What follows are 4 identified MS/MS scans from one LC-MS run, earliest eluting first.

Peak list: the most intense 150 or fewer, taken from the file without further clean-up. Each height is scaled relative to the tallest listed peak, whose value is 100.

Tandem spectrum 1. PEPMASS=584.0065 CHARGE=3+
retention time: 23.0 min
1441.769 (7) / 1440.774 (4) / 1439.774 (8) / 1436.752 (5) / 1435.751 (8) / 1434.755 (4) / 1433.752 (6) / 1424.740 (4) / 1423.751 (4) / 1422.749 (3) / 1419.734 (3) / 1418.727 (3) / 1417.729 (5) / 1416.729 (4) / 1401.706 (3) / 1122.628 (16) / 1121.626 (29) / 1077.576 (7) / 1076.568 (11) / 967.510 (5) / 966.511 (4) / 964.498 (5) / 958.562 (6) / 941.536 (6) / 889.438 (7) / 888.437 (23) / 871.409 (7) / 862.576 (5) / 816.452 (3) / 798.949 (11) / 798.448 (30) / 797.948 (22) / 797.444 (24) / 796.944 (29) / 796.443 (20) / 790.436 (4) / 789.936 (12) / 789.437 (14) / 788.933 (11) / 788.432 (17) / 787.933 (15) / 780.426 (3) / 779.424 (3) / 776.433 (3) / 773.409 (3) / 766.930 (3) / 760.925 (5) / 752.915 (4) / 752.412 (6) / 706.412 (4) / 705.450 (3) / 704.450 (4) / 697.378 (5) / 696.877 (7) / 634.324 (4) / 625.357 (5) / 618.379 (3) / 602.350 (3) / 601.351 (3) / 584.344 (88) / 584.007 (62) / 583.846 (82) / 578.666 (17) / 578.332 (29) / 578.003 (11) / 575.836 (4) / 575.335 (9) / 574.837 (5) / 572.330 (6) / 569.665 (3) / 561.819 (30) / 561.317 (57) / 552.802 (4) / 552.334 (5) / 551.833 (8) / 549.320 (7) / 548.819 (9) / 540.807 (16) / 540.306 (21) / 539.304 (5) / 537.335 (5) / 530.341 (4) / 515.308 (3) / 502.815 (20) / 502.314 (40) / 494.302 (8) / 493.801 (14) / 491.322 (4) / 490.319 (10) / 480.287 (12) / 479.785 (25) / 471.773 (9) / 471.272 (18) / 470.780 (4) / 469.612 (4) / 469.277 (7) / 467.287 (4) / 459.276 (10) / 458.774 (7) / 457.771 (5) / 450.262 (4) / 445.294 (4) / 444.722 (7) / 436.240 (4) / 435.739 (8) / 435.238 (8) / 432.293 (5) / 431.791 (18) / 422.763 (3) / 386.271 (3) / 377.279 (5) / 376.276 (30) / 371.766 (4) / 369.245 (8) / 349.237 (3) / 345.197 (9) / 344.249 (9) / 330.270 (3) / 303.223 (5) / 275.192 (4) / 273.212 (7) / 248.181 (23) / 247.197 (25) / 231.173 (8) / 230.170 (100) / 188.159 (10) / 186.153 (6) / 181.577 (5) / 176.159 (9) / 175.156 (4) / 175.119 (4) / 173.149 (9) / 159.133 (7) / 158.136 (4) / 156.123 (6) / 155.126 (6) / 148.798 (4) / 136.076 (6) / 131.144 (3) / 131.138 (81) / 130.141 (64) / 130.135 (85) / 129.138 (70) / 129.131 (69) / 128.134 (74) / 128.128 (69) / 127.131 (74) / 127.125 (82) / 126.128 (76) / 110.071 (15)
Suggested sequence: [TMT6plex]-DRTGNDEK[TMT6plex]K[TMT6plex]
Estimated probability: 99%
Calculated monoisotopic mass: 1748.9989 Da; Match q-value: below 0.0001
Ions assigned: {"126.128": "reporter ion", "127.125": "reporter ion", "127.131": "reporter ion", "128.128": "reporter ion", "128.134": "reporter ion", "129.131": "reporter ion", "129.138": "reporter ion", "130.135": "reporter ion", "130.141": "reporter ion", "131.138": "reporter ion", "131.144": "reporter ion", "230.170": "tag ion", "231.173": "tag ion M+1", "345.197": "b1", "376.276": "y1", "377.279": "y1 M+1", "431.791": "y3^2", "432.293": "y3^2 M+1", "444.722": "b6^2", "469.277": "y8^3", "469.612": "y8^3 M+1", "574.837": "y6^2", "578.003": "precursor-H2O^3", "578.332": "precursor-NH3^3", "578.666": "precursor-NH3^3 M+1", "584.007": "precursor^3", "584.344": "precursor^3 M+1", "602.350": "b3", "625.357": "y7^2", "773.409": "b5", "862.576": "y3", "871.409": "b6-NH3", "888.437": "b6", "889.438": "b6 M+1"}

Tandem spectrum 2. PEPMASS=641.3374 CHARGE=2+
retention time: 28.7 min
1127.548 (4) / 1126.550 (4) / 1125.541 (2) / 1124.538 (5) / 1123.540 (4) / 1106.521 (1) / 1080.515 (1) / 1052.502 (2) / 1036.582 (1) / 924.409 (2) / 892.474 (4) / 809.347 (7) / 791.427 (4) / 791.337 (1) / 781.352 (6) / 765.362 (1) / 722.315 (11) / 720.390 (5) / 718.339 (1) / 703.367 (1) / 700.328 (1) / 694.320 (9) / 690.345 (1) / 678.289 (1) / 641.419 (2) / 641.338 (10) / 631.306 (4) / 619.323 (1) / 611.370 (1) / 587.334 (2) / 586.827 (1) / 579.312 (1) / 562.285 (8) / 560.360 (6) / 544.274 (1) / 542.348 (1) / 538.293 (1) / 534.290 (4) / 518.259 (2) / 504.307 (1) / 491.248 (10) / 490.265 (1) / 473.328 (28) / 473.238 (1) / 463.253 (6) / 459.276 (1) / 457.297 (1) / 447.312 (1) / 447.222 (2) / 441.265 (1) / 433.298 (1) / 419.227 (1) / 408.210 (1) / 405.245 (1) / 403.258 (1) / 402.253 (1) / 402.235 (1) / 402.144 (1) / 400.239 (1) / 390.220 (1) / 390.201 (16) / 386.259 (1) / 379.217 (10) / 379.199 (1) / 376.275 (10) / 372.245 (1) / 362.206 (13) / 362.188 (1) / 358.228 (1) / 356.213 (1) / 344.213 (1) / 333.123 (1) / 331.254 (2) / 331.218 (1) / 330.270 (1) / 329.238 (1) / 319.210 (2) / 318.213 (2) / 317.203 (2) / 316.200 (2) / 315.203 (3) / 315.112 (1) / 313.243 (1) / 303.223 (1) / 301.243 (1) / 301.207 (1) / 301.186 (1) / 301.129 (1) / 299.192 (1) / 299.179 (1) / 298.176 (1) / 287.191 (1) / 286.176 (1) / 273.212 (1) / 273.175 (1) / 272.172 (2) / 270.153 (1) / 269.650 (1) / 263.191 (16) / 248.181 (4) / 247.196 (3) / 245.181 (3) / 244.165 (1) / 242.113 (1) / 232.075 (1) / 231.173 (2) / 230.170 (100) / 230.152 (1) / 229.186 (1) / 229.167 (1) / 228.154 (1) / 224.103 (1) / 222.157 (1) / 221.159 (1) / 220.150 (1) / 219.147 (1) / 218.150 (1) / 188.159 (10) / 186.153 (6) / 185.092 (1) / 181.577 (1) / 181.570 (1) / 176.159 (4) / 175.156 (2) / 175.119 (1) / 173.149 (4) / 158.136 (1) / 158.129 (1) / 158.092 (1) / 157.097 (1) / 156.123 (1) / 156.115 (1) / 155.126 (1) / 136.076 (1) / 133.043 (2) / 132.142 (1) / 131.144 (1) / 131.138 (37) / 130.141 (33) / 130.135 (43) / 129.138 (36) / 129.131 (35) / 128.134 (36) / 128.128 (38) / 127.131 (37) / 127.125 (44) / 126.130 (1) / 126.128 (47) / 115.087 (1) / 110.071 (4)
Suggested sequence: [TMT6plex]-C[Carbamidomethyl]TAC[Carbamidomethyl]SPK[TMT6plex]
Estimated probability: 99%
Calculated monoisotopic mass: 1280.6623 Da; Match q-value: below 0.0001
Ions assigned: {"126.128": "reporter ion", "126.130": "reporter ion", "127.125": "reporter ion", "127.131": "reporter ion", "128.128": "reporter ion", "128.134": "reporter ion", "129.131": "reporter ion", "129.138": "reporter ion", "130.135": "reporter ion", "130.141": "reporter ion", "131.138": "reporter ion", "131.144": "reporter ion", "132.142": "reporter ion M+1", "133.043": "immonium C(cam)", "230.170": "tag ion", "231.173": "tag ion M+1", "315.112": "internal-TAC[Carbamidomethyl]-H2O", "333.123": "internal-TAC[Carbamidomethyl]", "362.206": "a1", "376.275": "y1", "390.201": "b1", "463.253": "a2", "473.238": "b2-H2O", "473.328": "y2", "491.248": "b2", "534.290": "a3", "542.348": "y3-H2O", "544.274": "b3-H2O", "560.360": "y3", "562.285": "b3", "641.338": "precursor^2", "694.320": "a4", "703.367": "y4-NH3", "720.390": "y4", "722.315": "b4", "781.352": "a5", "791.337": "b5-H2O", "791.427": "y5", "809.347": "b5", "892.474": "y6"}

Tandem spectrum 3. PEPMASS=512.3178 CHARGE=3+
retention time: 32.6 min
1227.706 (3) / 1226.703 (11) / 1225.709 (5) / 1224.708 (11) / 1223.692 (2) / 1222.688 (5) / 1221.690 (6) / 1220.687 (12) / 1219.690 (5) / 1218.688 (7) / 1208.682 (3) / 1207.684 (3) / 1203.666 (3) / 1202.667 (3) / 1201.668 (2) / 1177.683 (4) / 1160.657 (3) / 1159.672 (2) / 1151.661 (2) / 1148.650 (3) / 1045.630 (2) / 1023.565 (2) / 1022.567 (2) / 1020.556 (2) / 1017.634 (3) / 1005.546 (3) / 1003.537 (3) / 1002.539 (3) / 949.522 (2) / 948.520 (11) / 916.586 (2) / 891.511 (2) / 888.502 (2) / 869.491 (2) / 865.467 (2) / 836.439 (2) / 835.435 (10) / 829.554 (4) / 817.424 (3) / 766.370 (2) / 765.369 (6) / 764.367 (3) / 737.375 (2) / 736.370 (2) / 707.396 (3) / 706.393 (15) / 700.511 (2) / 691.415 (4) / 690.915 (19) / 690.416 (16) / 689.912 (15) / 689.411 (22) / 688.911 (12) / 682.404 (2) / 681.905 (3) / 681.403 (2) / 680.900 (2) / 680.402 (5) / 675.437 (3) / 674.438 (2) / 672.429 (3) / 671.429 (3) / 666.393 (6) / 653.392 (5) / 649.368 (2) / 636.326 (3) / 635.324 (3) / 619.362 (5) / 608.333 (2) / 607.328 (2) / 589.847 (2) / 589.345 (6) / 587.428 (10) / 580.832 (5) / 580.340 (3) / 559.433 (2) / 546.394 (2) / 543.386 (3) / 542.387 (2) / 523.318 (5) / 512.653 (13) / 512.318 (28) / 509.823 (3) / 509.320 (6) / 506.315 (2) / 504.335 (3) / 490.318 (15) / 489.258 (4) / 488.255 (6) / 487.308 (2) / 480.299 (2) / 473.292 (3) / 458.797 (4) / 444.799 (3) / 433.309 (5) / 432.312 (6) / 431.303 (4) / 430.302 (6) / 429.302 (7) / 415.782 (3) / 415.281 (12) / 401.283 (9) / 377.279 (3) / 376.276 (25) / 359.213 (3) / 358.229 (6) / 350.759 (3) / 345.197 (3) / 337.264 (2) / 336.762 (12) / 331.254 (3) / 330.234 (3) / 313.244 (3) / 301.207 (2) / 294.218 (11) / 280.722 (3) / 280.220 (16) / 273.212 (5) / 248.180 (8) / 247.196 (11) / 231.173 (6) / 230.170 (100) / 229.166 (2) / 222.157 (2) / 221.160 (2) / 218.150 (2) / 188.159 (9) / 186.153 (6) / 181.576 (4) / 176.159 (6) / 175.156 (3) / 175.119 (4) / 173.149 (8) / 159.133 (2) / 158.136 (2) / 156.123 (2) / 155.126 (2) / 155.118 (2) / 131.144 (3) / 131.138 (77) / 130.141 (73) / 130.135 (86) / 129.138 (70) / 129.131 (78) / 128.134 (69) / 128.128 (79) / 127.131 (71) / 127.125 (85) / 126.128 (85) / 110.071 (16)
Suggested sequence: [TMT6plex]-K[TMT6plex]IESENK[TMT6plex]
Estimated probability: 99%
Calculated monoisotopic mass: 1533.9335 Da; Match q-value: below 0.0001
Ions assigned: {"126.128": "reporter ion", "127.125": "reporter ion", "127.131": "reporter ion", "128.128": "reporter ion", "128.134": "reporter ion", "129.131": "reporter ion", "129.138": "reporter ion", "130.135": "reporter ion", "130.141": "reporter ion", "131.138": "reporter ion", "131.144": "reporter ion", "230.170": "tag ion", "231.173": "tag ion M+1", "294.218": "b1^2", "350.759": "b2^2", "376.276": "y1", "377.279": "y1 M+1", "415.281": "b3^2", "415.782": "b3^2 M+1", "458.797": "b4^2", "473.292": "y2-NH3", "490.318": "y2", "506.315": "precursor-H2O^3", "512.318": "precursor^3", "512.653": "precursor^3 M+1", "523.318": "b5^2", "559.433": "a1", "580.340": "b6^2", "587.428": "b1", "619.362": "y3", "700.511": "b2", "706.393": "y4", "707.396": "y4 M+1", "817.424": "y5-H2O", "829.554": "b3", "835.435": "y5", "836.439": "y5 M+1", "916.586": "b4", "948.520": "y6", "949.522": "y6 M+1", "1017.634": "a5", "1045.630": "b5", "1159.672": "b6"}

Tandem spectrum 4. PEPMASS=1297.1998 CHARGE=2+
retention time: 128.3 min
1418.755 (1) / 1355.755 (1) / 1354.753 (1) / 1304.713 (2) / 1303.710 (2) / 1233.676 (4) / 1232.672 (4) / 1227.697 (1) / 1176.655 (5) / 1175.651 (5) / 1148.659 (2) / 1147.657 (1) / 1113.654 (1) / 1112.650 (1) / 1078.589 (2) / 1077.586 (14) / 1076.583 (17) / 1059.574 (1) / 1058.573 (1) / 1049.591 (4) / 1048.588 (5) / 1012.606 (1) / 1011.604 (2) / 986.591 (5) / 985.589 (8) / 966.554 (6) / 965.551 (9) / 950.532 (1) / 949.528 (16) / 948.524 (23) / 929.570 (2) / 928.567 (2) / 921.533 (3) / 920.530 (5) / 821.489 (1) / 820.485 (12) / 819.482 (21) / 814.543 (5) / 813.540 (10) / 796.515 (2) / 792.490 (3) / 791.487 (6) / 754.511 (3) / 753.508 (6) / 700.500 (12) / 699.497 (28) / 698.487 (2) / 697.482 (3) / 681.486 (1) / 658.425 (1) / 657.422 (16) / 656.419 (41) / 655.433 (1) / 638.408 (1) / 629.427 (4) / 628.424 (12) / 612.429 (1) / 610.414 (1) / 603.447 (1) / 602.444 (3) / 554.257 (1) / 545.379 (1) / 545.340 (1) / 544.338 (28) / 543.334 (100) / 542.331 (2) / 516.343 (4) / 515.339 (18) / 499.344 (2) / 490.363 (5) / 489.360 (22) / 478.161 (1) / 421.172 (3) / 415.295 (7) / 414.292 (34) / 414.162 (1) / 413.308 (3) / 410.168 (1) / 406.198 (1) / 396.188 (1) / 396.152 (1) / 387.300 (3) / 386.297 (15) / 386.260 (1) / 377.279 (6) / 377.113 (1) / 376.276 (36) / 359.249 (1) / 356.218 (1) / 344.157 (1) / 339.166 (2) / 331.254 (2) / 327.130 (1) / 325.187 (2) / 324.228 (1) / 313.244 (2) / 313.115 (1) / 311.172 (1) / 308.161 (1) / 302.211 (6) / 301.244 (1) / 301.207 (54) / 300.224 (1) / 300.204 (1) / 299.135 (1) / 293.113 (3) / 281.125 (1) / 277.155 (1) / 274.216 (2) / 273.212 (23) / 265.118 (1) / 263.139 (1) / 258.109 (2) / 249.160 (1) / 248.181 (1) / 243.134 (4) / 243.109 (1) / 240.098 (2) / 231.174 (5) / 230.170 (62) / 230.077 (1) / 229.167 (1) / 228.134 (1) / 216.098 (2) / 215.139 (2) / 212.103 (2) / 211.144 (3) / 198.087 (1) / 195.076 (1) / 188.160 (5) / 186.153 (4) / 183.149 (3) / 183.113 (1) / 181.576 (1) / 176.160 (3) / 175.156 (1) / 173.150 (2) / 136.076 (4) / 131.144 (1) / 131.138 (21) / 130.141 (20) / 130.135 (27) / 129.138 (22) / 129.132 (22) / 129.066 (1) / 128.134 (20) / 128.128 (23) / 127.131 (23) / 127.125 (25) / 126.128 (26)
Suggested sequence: [TMT6plex]-AIEIYEQVGANTM[Oxidation]DNPLLK[TMT6plex]
Estimated probability: 99%
Calculated monoisotopic mass: 2592.3875 Da; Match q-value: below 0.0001
Ions assigned: {"126.128": "reporter ion", "127.125": "reporter ion", "127.131": "reporter ion", "128.128": "reporter ion", "128.134": "reporter ion", "129.066": "internal-GA", "129.132": "reporter ion", "129.138": "reporter ion", "130.135": "reporter ion", "130.141": "reporter ion", "131.138": "reporter ion", "131.144": "reporter ion", "136.076": "immonium Y", "183.149": "internal-PL-CO", "198.087": "internal-NT-H2O", "211.144": "internal-PL", "212.103": "internal-NP", "215.139": "internal-IE-CO", "216.098": "internal-NT", "228.134": "internal-QV", "230.077": "internal-DN", "230.170": "tag ion", "231.174": "tag ion M+1", "240.098": "internal-EQ-H2O", "243.109": "internal-GAN", "243.134": "internal-IE", "249.160": "internal-IY-CO", "258.109": "internal-EQ", "265.118": "internal-YE-CO", "273.212": "a1", "274.216": "a1 M+1", "277.155": "internal-IY", "293.113": "internal-YE", "301.207": "b1", "302.211": "b1 M+1", "324.228": "internal-PLL", "325.187": "internal-NPL", "327.130": "internal-DNP", "344.157": "internal-GANT", "356.218": "internal-IEI", "359.249": "y1-NH3", "376.276": "y1", "377.113": "internal-M[Oxidation]DN", "377.279": "y1 M+1", "386.297": "a2", "387.300": "a2 M+1", "406.198": "internal-EIY", "414.292": "b2", "415.295": "b2 M+1", "421.172": "internal-YEQ", "478.161": "internal-NTM[Oxidation]D", "489.360": "y2", "490.363": "y2 M+1", "515.339": "a3", "516.343": "a3 M+1", "543.334": "b3", "544.338": "b3 M+1", "545.340": "b3 M+2", "602.444": "y3", "603.447": "y3 M+1", "628.424": "a4", "629.427": "a4 M+1", "638.408": "b4-H2O", "656.419": "b4", "657.422": "b4 M+1", "658.425": "b4 M+2", "681.486": "y4-H2O", "699.497": "y4", "700.500": "y4 M+1", "791.487": "a5", "792.490": "a5 M+1", "796.515": "y5-NH3", "813.540": "y5", "814.543": "y5 M+1", "819.482": "b5", "820.485": "b5 M+1", "821.489": "b5 M+2", "920.530": "a6", "921.533": "a6 M+1", "928.567": "y6", "929.570": "y6 M+1", "948.524": "b6", "949.528": "b6 M+1", "950.532": "b6 M+2", "1011.604": "y7-CH4SO", "1012.606": "y7-CH4SO M+1", "1048.588": "a7", "1049.591": "a7 M+1", "1058.573": "b7-H2O", "1059.574": "b7-H2O M+1", "1076.583": "b7", "1077.586": "b7 M+1", "1078.589": "b7 M+2", "1112.650": "y8-CH4SO", "1113.654": "y8-CH4SO M+1", "1147.657": "a8", "1148.659": "a8 M+1", "1175.651": "b8", "1176.655": "y8", "1232.672": "b9", "1233.676": "b9 M+1", "1303.710": "b10", "1304.713": "b10 M+1", "1354.753": "y11-CH4SO", "1355.755": "y11-CH4SO M+1", "1418.755": "y11"}

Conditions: Source species: Mus musculus. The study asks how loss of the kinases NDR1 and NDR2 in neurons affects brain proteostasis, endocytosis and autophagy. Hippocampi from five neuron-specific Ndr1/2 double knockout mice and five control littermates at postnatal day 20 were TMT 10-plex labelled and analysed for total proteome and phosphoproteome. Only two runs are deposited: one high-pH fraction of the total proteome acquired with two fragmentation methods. Hippocampus lysis, trypsin digestion, TMT 10-plex labelling, pooling, C18 cleanup, sequential TiO2/Fe-NTA phosphoenrichment (flow-through for total proteome), high-pH reversed-phase fractionation; DDA on Orbitrap Eclipse with HCD MS2 or SPS MS3. Digestion was done with trypsin. Instrument: Orbitrap Eclipse; fragmentation: HCD.